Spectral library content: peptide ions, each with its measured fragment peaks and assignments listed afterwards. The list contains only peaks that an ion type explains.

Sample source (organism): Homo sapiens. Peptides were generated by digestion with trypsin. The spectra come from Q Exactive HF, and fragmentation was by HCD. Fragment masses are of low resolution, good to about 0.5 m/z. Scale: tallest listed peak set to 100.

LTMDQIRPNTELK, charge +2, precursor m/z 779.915
[
1344.7,63 (y11);
1300.6,25 (b11 13C);
1299.7,100 (b11);
1213.5,65 (y10);
1196.6,24 (y10-NH3);
1170.5,20 (b10);
1142.6,22 (a10);
1098.6,30 (y9);
970.5,29 (y8);
952.6,20 (y8-H2O);
857.5,39 (y7);
841.5,23 (b7-NH3);
723.5,29 (y12²⁺);
701.5,29 (y6);
549.9,28 (y9²⁺);
260.2,60 (y2);
215.2,64 (b2);
197.1,26 (b2-H2O);
187.1,59 (a2);
147.1,68 (y1);
129.1,57 (y1-H2O)
]
Probability correct: 0.99